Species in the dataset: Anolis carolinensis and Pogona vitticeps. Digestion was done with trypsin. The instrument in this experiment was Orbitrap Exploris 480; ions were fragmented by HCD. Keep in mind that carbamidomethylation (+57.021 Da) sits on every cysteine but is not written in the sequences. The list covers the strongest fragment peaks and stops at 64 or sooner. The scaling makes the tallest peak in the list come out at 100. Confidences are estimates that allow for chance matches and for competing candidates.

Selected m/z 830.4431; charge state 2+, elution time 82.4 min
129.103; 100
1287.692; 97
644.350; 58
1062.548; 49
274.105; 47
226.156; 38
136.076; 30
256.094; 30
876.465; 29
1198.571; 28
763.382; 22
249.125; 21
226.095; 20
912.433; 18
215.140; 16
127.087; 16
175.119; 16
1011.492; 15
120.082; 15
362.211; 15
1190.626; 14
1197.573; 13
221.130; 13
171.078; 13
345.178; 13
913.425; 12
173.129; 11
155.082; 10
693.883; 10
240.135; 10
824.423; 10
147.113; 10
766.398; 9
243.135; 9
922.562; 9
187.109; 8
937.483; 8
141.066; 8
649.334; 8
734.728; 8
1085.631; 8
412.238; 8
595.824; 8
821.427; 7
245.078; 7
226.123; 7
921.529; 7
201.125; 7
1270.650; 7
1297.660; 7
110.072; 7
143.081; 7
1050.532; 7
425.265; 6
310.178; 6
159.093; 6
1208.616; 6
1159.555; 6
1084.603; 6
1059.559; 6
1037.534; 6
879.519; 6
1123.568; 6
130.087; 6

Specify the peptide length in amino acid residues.
Number of residues: 14.

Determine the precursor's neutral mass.
With 1.00728 as the proton mass, (m/z − 1.00728) × 2 = 1658.872 Da.

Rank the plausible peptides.
GTDVPKWINIMTER
ID confidence: good, 90%

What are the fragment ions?
141.066,b2-H2O
159.093,immonium W
175.119,y1
226.156,internal-PK
256.094,b3-H2O
274.105,b3
412.238,internal-PKW
595.824,y9^2+
644.350,y10^2+
649.334,y5
693.883,y11^2+
763.382,y6
766.398,b7-H2O
821.427,precursor-H2O^2+
876.465,y7
1062.548,y8
1190.626,y9
1270.650,y10-NH3
1287.692,y10

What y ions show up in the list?
y1, y5, y6, y7, y8, y9, y10 and y11.